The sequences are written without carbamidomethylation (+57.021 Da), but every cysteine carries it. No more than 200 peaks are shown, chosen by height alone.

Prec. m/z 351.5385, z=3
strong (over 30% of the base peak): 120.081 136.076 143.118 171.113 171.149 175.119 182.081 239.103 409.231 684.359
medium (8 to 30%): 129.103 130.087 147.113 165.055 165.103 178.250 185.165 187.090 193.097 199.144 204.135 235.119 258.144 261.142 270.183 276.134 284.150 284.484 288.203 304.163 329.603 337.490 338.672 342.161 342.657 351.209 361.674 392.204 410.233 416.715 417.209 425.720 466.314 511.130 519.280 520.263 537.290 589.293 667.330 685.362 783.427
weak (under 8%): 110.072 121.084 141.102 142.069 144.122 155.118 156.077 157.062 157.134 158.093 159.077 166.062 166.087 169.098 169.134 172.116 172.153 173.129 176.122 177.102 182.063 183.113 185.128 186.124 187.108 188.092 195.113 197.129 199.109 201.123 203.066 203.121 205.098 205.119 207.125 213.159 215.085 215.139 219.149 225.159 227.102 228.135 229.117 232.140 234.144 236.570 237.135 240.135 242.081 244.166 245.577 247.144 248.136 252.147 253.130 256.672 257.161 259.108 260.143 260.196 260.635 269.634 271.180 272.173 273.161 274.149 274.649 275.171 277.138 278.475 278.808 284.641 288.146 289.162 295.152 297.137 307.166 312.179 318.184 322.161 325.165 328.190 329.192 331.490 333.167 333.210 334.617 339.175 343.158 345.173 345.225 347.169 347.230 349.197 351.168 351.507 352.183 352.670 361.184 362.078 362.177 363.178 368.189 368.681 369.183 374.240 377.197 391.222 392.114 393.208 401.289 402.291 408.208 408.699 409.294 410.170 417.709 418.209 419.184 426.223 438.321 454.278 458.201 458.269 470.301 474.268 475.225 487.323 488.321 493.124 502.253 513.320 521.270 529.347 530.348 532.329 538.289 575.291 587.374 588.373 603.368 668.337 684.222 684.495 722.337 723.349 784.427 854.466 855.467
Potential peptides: {"VVAVFQPHR": "99%"}
Chemical formula: C49H77N15O11 | Share of listed intensity explained: 31% | Cleavages seen: 7 of 8 | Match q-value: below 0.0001 | Measured neutral mass: 1051.594 Da
Fragment annotation:
m/z 175.119: y1
m/z 312.179: y2
m/z 409.231: y3
m/z 205.119: y3++
m/z 537.290: y4
m/z 684.359: y5
m/z 783.427: y6
m/z 854.466: y7
m/z 199.144: b2
m/z 270.183: b3
m/z 158.093: y1-NH3
m/z 295.152: y2-NH3
m/z 391.222: y3-H2O
m/z 392.204: y3-NH3
m/z 519.280: y4-H2O
m/z 520.263: y4-NH3
m/z 260.635: y4-NH3++
m/z 667.330: y5-NH3
m/z 171.149: a2
m/z 318.184: int AVF
m/z 363.178: int QPH
m/z 110.072: imm. H
m/z 120.081: imm. F
m/z 121.084: imm. F 13C
m/z 172.153: a2 13C
m/z 176.122: y1 13C
m/z 393.208: y3-NH3 13C
m/z 410.233: y3 13C
m/z 521.270: y4-NH3 13C
m/z 538.289: y4 13C
m/z 668.337: y5-NH3 13C
m/z 685.362: y5 13C
m/z 784.427: y6 13C
m/z 855.467: y7 13C

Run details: organism=Moorella thermoacetica ATCC 39073. Sample conditions: strain: ATCC 39073. The digest was prepared with trypsin. Acquisition details: instrument Orbitrap Fusion Lumos, fragmentation HCD.